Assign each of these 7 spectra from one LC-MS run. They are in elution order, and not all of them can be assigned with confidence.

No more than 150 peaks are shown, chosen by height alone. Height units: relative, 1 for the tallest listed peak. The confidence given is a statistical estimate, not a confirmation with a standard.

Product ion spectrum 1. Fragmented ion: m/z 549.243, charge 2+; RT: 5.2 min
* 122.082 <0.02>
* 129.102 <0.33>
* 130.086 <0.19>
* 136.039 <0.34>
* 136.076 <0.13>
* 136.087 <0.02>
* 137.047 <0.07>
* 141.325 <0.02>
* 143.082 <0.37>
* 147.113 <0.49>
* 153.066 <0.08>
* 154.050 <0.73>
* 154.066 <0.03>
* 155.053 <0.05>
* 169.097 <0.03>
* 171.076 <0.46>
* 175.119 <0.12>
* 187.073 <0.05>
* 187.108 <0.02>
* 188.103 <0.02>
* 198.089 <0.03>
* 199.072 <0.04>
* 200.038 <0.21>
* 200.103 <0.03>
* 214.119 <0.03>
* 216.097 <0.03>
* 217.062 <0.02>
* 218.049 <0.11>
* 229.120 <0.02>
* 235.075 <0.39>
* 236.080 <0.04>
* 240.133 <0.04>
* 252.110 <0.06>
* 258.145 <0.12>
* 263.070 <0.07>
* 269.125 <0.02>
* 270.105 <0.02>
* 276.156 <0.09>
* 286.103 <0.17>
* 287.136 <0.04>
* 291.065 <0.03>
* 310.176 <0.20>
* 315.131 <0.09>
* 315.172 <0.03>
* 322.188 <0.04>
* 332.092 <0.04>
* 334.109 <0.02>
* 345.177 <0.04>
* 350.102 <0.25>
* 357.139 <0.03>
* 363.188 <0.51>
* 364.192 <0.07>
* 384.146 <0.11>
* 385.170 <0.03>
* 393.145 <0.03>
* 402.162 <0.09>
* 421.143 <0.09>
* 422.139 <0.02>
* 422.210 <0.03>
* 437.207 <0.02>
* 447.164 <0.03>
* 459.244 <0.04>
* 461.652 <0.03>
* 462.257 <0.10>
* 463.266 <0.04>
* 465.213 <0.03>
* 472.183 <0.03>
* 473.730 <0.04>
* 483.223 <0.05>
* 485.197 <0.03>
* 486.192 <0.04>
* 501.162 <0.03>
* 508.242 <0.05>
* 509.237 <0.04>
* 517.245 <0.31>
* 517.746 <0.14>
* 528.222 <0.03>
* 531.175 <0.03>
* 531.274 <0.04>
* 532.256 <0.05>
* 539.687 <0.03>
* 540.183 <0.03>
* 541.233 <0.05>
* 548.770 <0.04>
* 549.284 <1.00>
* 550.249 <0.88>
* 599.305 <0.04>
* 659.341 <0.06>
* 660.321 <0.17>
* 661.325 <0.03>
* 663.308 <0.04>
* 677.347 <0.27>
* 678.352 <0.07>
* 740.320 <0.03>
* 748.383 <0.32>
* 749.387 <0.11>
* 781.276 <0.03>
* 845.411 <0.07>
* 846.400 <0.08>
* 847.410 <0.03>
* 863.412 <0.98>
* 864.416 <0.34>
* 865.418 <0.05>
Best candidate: SM[Oxidation]DAQSVSEK
Confidence in the match: very high, 99%
Ions assigned:
  147.113 y1
  276.156 y2
  363.188 y3
  462.257 y4
  677.347 y6
  748.383 y7
  863.412 y8
  235.075 b2
  350.102 b3
  421.143 b4
  129.102 y1-H2O
  130.086 y1-NH3
  258.145 y2-H2O
  345.177 y3-H2O
  531.274 y5-H2O
  659.341 y6-H2O
  660.321 y6-NH3
  171.076 b2-CH4SO
  217.062 b2-H2O
  286.103 b3-CH4SO
  332.092 b3-H2O
  357.139 b4-CH4SO
  485.197 b5-CH4SO
  393.145 a4
  517.245 precursor-CH4SO²⁺
  169.097 SV-H2O internal
  187.073 DA internal
  187.108 SV internal
  188.103 QS-CO internal
  198.089 QS-H2O internal
  200.103 AQ internal
  216.097 QS internal
  263.070 M[Oxidation]D internal
  269.125 AQS-H2O internal
  287.136 AQS internal
  315.131 DAQ internal
  334.109 M[Oxidation]DA internal
  402.162 DAQS internal
  236.080 b2 13C
  364.192 y3 13C
  517.746 precursor-CH4SO²⁺ 13C
  661.325 y6-NH3 13C
  678.352 y6 13C
  749.387 y7 13C
  864.416 y8 13C
  865.418 y8 13C2

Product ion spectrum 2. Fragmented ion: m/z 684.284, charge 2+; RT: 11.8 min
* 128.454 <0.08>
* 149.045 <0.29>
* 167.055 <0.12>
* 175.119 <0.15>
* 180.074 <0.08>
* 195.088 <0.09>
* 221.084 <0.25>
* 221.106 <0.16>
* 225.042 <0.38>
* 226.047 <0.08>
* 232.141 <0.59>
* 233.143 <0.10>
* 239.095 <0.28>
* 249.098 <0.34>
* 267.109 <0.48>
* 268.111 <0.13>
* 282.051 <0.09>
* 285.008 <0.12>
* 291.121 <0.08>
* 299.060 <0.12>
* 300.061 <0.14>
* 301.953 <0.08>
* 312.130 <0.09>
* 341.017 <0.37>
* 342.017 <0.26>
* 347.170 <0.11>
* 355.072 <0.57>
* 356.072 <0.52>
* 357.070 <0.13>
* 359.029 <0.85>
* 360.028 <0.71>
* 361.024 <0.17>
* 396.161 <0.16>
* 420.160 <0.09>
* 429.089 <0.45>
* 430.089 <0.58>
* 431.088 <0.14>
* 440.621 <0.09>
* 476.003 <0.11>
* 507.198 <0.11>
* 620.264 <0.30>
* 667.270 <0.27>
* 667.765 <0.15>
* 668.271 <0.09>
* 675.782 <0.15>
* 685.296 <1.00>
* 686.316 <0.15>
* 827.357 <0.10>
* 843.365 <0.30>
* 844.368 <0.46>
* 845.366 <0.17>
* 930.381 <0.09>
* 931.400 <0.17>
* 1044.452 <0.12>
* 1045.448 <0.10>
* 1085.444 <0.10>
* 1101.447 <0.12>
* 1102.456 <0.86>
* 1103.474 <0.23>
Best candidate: EHGNSP[Oxidation]GYYDGR
Confidence in the match: moderate, 70%
Ions assigned:
  175.119 y1
  232.141 y2
  347.170 y3
  843.365 y7
  930.381 y8
  1044.452 y9
  1101.447 y10
  267.109 b2
  249.098 b2-H2O
  420.160 b4-H2O
  507.198 b5-H2O
  675.782 precursor-NH3²⁺
  396.161 HGNS internal
  233.143 y2 13C
  268.111 b2 13C
  1045.448 y9 13C

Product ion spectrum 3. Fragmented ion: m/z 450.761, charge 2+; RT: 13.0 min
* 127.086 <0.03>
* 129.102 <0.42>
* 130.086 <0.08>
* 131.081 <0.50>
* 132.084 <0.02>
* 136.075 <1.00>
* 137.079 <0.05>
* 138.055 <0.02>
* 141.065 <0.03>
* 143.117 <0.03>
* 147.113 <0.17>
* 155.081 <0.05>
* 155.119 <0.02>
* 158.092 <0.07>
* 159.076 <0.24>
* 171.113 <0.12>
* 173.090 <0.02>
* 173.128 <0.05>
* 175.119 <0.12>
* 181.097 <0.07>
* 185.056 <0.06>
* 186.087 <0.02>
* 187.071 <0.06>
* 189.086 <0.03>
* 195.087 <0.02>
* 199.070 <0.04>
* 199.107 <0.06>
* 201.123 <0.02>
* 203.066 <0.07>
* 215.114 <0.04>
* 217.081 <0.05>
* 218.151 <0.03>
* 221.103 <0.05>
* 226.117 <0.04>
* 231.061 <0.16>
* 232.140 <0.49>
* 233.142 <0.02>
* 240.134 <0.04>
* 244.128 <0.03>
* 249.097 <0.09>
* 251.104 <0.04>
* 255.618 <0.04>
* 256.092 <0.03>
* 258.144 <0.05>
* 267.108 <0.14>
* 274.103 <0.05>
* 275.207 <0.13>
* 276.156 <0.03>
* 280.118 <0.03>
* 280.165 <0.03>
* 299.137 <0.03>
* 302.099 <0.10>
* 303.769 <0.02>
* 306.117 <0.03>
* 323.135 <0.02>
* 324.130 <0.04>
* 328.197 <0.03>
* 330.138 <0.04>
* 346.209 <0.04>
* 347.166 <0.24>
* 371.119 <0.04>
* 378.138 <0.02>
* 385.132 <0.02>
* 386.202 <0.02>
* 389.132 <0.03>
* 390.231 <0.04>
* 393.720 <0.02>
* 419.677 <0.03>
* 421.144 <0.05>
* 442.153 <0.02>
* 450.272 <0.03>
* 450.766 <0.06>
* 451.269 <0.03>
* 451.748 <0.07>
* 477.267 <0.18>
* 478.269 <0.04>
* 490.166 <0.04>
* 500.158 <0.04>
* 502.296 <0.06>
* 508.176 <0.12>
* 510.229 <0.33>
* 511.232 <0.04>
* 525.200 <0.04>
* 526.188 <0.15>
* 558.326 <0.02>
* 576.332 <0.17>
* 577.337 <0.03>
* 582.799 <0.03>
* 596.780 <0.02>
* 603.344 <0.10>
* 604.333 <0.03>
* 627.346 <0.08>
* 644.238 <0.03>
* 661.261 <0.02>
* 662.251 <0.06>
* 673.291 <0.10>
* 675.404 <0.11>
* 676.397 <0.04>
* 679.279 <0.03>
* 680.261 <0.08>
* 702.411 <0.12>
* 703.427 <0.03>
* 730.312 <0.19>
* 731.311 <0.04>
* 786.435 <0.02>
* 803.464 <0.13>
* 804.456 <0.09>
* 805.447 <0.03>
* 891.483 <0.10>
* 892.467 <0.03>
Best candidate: PTVTGVQAK
Confidence in the match: high, 90%
Ions assigned:
  147.113 y1
  218.151 y2
  346.209 y3
  502.296 y5
  603.344 y6
  702.411 y7
  803.464 y8
  199.107 b2
  129.102 y1-H2O
  130.086 y1-NH3
  201.123 y2-NH3
  328.197 y3-H2O
  786.435 y8-NH3
  393.720 y8-NH3²⁺
  181.097 b2-H2O
  280.165 b3-H2O
  171.113 a2

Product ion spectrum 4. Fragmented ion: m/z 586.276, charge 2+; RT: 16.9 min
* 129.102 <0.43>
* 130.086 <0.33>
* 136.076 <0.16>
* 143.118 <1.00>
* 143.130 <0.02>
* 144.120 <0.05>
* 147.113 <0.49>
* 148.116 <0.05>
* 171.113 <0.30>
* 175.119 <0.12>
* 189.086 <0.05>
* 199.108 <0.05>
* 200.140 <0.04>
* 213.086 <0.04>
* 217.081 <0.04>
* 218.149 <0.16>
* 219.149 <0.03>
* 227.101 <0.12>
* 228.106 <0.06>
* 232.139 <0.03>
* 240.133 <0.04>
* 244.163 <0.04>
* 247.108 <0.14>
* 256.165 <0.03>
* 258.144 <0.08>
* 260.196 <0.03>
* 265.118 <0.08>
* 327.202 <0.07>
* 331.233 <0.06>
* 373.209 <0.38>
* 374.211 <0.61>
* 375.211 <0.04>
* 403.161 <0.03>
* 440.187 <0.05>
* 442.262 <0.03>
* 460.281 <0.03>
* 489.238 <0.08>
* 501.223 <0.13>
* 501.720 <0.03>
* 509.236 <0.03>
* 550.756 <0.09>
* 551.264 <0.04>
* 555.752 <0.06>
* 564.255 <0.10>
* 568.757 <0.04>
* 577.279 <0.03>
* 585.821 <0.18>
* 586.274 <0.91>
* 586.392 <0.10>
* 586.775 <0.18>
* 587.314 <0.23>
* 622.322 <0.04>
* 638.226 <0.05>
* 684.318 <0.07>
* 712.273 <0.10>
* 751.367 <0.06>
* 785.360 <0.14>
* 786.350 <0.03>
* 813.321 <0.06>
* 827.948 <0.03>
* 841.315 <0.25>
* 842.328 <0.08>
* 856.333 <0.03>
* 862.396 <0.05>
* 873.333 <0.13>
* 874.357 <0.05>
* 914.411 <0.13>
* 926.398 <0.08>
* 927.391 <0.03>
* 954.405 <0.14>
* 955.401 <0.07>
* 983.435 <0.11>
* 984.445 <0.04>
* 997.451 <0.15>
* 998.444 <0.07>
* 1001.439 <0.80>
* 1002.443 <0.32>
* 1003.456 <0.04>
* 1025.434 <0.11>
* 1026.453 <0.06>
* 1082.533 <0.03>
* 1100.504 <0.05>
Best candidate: AVSETSDELAK, carrying a sodium ion in place of a proton (+21.982 Da) at an undetermined site
Confidence in the match: high, 90%
Ions assigned:
  147.113 y1
  218.149 y2
  331.233 y3
  460.281 y4
  684.318 y6
  785.360 y7
  914.411 y8
  1001.439 y9
  501.223 y9²⁺
  1100.504 y10
  550.756 y10²⁺
  171.113 b2
  258.144 b3
  712.273 b7
  841.315 b8
  954.405 b9
  1025.434 b10
  129.102 y1-H2O
  130.086 y1-NH3
  200.140 y2-H2O
  442.262 y4-H2O
  983.435 y9-H2O
  240.133 b3-H2O
  143.118 a2
  813.321 a8
  586.274 precursor²⁺
  189.086 TS internal
  217.081 SE internal
  144.120 a2 13C
  148.116 y1 13C
  501.720 y9²⁺ 13C
  586.775 precursor²⁺ 13C
  955.401 b9 13C
  984.445 y9-H2O 13C
  1002.443 y9 13C

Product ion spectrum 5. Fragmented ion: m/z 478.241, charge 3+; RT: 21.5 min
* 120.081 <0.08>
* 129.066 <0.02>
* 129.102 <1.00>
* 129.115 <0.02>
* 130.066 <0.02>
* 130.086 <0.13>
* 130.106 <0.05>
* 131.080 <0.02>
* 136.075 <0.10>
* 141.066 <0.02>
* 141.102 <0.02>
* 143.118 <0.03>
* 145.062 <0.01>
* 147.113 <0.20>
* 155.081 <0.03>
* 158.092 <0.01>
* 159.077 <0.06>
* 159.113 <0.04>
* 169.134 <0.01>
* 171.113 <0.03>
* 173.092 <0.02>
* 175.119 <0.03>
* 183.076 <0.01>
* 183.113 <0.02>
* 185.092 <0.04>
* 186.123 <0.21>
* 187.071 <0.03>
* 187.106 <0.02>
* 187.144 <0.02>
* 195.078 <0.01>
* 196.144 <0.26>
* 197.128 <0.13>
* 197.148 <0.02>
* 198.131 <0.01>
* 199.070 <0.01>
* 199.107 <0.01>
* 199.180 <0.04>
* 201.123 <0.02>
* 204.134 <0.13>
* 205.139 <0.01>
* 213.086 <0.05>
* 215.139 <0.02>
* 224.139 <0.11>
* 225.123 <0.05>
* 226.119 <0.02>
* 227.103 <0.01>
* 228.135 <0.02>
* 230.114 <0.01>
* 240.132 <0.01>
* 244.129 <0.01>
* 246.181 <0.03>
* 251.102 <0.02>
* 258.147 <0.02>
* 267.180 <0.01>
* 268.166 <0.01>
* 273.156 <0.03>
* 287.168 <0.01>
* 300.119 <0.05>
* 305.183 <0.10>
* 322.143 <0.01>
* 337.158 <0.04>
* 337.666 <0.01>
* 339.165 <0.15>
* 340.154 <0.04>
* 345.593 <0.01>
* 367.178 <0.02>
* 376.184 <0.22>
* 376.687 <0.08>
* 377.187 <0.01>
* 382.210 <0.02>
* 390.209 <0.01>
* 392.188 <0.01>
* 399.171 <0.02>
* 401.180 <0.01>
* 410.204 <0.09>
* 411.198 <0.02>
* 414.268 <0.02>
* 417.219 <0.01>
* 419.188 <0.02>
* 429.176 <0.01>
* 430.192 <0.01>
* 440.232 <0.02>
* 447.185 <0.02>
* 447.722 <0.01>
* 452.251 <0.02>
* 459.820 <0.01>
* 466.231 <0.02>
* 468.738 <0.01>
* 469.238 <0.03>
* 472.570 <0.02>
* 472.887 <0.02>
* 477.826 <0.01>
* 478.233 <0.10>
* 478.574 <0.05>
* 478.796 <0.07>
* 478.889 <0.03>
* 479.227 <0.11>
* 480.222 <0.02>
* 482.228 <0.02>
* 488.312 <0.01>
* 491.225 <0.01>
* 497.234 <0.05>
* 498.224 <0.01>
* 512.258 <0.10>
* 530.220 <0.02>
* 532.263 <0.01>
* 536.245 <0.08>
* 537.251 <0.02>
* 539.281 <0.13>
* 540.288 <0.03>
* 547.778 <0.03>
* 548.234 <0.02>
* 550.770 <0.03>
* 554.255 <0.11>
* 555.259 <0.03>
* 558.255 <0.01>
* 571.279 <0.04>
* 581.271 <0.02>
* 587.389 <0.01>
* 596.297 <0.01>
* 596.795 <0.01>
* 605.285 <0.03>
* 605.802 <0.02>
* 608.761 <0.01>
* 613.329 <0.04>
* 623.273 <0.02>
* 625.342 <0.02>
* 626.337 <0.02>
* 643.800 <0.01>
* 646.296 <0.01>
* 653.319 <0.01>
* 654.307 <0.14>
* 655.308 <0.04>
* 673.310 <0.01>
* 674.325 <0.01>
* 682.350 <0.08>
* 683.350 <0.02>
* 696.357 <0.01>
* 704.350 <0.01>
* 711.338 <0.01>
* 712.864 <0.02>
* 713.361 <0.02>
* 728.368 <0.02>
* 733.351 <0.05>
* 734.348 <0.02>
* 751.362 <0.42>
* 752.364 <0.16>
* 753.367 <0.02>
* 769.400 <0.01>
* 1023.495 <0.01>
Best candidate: QLD[Dehydrated]ASGKPDSFTGK
Confidence in the match: high, 85%
Ions assigned:
  147.113 y1
  204.134 y2
  305.183 y3
  452.251 y4
  539.281 y5
  654.307 y6
  751.362 y7
  376.184 y7²⁺
  440.232 y8²⁺
  468.738 y9²⁺
  1023.495 y10
  512.258 y10²⁺
  547.778 y11²⁺
  339.165 b3
  410.204 b4
  497.234 b5
  554.255 b6
  682.350 b7
  390.209 b8²⁺
  447.722 b9²⁺
  643.800 b13²⁺
  129.102 y1-H2O
  130.086 y1-NH3
  186.123 y2-H2O
  187.106 y2-NH3
  287.168 y3-H2O
  733.351 y7-H2O
  367.178 y7-H2O²⁺
  224.139 b2-H2O
  225.123 b2-NH3
  322.143 b3-NH3
  392.188 b4-H2O
  536.245 b6-H2O
  482.228 b10-H2O²⁺
  382.210 a4
  469.238 a5
  472.570 precursor-NH3³⁺
  131.080 AS-CO internal
  141.066 AS-H2O internal
  145.062 SG internal
  159.077 AS internal
  185.092 PD-CO internal
  213.086 PD internal
  273.156 SGK internal
  300.119 PDS internal
  447.185 PDSF internal
  548.234 PDSFT internal
  120.081 immonium F
  205.139 y2 13C
  376.687 y7²⁺ 13C
  377.187 y7²⁺ 13C2
  537.251 b6-H2O 13C
  540.288 y5 13C
  555.259 b6 13C
  655.308 y6 13C
  683.350 b7 13C
  734.348 y7-H2O 13C
  752.364 y7 13C
  753.367 y7 13C2

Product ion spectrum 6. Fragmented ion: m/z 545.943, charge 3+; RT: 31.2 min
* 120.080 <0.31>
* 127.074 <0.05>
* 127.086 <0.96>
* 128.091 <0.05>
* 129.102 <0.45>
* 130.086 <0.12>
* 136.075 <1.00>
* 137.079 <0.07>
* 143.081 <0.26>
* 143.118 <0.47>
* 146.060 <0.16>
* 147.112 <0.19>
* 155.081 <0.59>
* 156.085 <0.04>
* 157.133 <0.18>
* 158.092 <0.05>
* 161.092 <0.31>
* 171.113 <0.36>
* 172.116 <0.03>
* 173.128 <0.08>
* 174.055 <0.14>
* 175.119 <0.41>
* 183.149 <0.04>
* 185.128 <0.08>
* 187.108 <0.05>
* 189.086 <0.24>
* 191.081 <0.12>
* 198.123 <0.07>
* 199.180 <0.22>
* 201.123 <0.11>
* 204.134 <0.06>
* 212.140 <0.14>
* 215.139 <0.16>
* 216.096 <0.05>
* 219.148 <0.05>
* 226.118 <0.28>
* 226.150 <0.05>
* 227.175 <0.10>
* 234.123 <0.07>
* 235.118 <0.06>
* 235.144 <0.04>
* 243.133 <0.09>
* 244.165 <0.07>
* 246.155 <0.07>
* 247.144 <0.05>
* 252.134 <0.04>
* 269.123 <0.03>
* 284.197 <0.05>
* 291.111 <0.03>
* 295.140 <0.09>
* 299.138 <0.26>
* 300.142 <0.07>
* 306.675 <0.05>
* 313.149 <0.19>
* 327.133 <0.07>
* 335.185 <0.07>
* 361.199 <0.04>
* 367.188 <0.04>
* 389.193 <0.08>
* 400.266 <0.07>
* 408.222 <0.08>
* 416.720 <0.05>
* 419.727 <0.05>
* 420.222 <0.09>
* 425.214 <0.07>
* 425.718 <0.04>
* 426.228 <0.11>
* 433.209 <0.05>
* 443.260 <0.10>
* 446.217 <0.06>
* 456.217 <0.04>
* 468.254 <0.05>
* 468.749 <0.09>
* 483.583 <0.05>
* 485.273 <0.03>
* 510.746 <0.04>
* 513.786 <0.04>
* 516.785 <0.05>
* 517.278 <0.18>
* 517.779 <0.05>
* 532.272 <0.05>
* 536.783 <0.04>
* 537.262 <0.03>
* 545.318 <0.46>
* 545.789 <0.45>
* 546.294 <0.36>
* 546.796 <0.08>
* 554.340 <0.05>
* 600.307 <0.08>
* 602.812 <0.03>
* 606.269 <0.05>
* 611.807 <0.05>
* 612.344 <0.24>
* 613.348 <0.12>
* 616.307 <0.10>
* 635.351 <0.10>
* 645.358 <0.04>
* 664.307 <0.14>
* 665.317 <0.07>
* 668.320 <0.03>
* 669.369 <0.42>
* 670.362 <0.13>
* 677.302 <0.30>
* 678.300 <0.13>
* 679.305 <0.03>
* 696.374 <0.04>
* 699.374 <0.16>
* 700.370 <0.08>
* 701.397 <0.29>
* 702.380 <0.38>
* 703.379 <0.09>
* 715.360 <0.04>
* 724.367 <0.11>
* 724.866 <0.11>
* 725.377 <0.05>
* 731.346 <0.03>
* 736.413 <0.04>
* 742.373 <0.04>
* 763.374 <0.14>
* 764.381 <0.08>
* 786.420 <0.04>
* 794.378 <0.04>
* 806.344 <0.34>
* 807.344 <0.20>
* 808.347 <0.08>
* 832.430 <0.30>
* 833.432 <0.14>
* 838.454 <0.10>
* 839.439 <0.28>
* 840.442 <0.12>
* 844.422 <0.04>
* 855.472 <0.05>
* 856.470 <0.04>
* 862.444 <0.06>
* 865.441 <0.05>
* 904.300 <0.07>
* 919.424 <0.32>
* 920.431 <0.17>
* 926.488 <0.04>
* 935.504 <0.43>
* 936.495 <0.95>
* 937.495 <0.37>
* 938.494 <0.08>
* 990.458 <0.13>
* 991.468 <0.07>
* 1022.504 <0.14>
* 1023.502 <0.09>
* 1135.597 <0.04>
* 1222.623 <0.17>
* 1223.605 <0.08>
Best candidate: STPQSIW[Trp->Kynurenin]YGPDRPK
Confidence in the match: high, 90%
Ions assigned:
  147.112 y1
  244.165 y2
  400.266 y3
  612.344 y5
  306.675 y5²⁺
  669.369 y6
  335.185 y6²⁺
  832.430 y7
  416.720 y7²⁺
  1022.504 y8
  1135.597 y9
  1222.623 y10
  611.807 y10²⁺
  724.367 y12²⁺
  189.086 b2
  129.102 y1-H2O
  130.086 y1-NH3
  602.812 y10-H2O²⁺
  715.360 y12-H2O²⁺
  161.092 a2
  295.140 PQS-H2O internal
  313.149 PQS internal
  616.307 PQSIW[Trp->Kynurenin] internal
  136.075 immonium Y
  137.079 immonium Y 13C
  613.348 y5 13C
  724.866 y12²⁺ 13C
  833.432 y7 13C
  1023.502 y8 13C

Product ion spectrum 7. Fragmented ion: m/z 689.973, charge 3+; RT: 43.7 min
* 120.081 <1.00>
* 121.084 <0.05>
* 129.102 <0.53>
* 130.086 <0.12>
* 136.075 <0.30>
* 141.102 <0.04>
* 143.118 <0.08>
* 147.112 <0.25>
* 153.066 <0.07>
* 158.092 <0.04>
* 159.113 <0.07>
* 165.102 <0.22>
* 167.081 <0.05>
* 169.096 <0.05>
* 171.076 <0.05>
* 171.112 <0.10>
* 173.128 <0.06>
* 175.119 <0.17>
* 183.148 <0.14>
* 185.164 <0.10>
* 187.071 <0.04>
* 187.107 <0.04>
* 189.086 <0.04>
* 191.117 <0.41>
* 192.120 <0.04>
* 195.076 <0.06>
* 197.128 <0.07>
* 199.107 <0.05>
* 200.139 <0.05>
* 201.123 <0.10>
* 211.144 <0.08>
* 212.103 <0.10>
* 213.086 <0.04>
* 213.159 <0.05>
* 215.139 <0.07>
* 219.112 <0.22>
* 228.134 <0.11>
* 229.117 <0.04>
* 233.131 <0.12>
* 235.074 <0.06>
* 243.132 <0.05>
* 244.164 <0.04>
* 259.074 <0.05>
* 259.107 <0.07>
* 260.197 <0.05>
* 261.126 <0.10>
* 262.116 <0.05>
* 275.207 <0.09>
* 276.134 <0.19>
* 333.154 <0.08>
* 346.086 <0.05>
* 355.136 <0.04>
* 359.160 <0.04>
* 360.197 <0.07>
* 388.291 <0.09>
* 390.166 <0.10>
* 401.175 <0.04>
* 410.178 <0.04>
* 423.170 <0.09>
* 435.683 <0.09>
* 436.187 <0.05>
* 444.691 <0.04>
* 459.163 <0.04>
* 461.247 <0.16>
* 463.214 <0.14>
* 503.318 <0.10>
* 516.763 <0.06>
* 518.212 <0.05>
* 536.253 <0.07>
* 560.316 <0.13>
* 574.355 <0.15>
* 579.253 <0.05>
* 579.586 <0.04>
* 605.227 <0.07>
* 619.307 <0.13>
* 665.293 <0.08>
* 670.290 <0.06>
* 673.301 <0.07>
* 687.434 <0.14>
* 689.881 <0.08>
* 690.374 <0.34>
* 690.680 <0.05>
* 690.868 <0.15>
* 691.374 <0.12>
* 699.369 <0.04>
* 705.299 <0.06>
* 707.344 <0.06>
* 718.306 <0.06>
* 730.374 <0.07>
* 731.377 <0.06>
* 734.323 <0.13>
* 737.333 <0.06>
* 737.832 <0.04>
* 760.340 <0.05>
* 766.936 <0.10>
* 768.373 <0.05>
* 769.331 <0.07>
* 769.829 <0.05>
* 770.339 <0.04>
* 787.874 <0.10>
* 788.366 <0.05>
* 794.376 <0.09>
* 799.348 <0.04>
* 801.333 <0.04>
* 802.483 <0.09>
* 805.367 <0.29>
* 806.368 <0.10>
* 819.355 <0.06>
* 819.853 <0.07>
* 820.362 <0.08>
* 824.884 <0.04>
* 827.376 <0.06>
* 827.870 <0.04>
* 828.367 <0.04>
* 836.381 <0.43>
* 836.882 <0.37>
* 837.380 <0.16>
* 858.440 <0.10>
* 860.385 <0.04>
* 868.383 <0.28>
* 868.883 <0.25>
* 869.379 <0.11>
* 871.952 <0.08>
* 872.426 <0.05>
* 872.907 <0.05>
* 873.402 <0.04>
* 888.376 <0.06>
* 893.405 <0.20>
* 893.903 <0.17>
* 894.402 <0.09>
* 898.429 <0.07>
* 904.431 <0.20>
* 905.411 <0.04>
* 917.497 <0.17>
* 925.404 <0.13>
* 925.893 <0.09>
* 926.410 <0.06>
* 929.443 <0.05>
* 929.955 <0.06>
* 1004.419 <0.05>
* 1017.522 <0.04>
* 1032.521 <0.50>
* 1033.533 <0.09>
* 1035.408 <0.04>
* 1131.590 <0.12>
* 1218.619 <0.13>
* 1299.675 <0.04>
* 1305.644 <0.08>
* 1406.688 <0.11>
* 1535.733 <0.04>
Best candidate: AFNPTQAEETYSM[Oxidation]VTANR plus a sodium ion in place of a proton (+21.982 Da), site not determined
Confidence in the match: high, 90%
Ions assigned:
  175.119 y1
  360.197 y3
  461.247 y4
  560.316 y5
  707.344 y6
  794.376 y7
  705.299 y12²⁺
  769.331 y13²⁺
  819.853 y14²⁺
  868.383 y15²⁺
  579.253 y15³⁺
  925.404 y16²⁺
  219.112 b2
  333.154 b3
  158.092 y1-NH3
  673.301 y12-CH4SO²⁺
  737.333 y13-CH4SO²⁺
  760.340 y13-H2O²⁺
  836.381 y15-CH4SO²⁺
  893.405 y16-CH4SO²⁺
  191.117 a2
  120.081 immonium F
  136.075 immonium Y
  121.084 immonium F 13C
  192.120 a2 13C
  579.586 y15³⁺ 13C
  737.832 y13-CH4SO²⁺ 13C
  769.829 y13²⁺ 13C
  820.362 y14²⁺ 13C
  836.882 y15-CH4SO²⁺ 13C
  837.380 y15-CH4SO²⁺ 13C2
  868.883 y15²⁺ 13C
  869.379 y15²⁺ 13C2
  893.903 y16-CH4SO²⁺ 13C
  894.402 y16-CH4SO²⁺ 13C2

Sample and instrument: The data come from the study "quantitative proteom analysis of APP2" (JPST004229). Species of origin: Arabidopsis thaliana. The study examines how Rubisco large subunit (RbcL) in Arabidopsis is processed at its N-terminus by chloroplast aminopeptidases (MetAP1C, AMPP2) and the acetyltransferase GNAT7. It asks how disrupting this pathway affects Rubisco assembly, stimulation and stability. This dataset is a quantitative proteome analysis related to AMPP2. Digestion: trypsin. MS instrument: Orbitrap Exploris 480 | fragmentation: HCD.